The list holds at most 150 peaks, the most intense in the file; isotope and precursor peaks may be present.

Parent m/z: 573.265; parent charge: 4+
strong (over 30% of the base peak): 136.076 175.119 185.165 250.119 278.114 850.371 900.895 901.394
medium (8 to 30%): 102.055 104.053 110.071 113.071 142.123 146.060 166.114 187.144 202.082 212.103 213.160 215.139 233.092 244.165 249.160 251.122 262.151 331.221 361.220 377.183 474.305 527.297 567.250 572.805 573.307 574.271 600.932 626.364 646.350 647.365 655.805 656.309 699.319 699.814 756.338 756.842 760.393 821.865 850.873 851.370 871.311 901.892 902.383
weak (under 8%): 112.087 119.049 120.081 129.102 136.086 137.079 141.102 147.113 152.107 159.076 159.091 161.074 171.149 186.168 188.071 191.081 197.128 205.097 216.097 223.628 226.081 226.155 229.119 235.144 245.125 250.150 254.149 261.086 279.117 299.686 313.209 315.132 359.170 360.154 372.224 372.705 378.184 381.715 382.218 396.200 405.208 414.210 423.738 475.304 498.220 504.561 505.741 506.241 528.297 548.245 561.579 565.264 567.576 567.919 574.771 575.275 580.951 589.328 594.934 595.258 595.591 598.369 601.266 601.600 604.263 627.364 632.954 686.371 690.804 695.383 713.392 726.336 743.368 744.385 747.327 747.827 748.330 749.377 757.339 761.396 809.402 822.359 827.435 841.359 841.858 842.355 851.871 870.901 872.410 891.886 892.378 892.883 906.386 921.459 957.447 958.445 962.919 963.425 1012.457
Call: NYVLTGMNSYHSNPHEDRR, 99%
Modified residues: none
Calculated mass: 2289.0345 Da
Share of listed intensity explained: 61%
Bond coverage: 13 of 18
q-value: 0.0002
Order taken from the database: N1-Y2, Y10-H11, S12-N13, P14-E16
Peak annotations: 250.119 (a2), 136.076 (Y immonium), 185.165 (VL-CO internal), 900.895 (y15++), 850.371 (y14++), 175.119 (y1), 901.394 (y15++ M+1), 278.114 (b2), 377.183 (b3), 331.221 (y2), 756.842 (y12++ M+1), 850.873 (y14++ M+1), 166.114 (y2++), 104.053 (M immonium), 251.122 (a2 M+1), 756.338 (y12++), 901.892 (y15++ M+2), 110.071 (H immonium), 213.160 (VL internal), 187.144 (LT-CO internal), 655.805 (y10++), 600.932 (y15+++), 699.319 (y11++), 851.370 (y14++ M+2), 215.139 (LT internal), 567.250 (y14+++), 821.865 (y13++), 102.055 (E immonium), 212.103 (NP internal), 202.082 (NS internal), 656.309 (y10++ M+1), 957.447 (y16++), 601.266 (y15+++ M+1), 757.339 (y12++ M+2), 892.378 (y15-NH3++), 841.858 (y14-NH3++), 822.359 (y13++ M+1), 505.741 (y8++), 747.827 (y12-NH3++), 137.079 (Y immonium M+1), 506.241 (y8++ M+1), 112.087 (R-NH3 immonium), 892.883 (y15-NH3++ M+1), 842.355 (y14-NH3++ M+1), 891.886 (y15-H2O++), 748.330 (y12-NH3++ M+1), 601.600 (y15+++ M+2), 279.117 (b2 M+1), 565.264 (y9-H2O++), 159.076 (TG internal), 261.086 (b2-NH3), 963.425 (b9-NH3), 197.128 (LT-H2O internal), 841.359 (y14-H2O++), 360.154 (b3-NH3), 548.245 (y13+++), 359.170 (b3-H2O), 313.209 (y2-H2O), 378.184 (b3 M+1), 396.200 (y6-H2O++), 851.871 (y14++ M+3), 223.628 (y3++), 504.561 (y12+++), 186.168 (VL-CO internal M+1), 690.804 (y11-NH3++), 809.402 (y6), 405.208 (y6++)

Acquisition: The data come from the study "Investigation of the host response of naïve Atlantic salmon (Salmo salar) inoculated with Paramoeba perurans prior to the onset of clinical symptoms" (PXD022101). The material is from Salmo salar. Conditions of this sample: material: blood serum. Peptides were produced with trypsin as the protease. The instrument in this experiment was Q Exactive; ions were fragmented by HCD.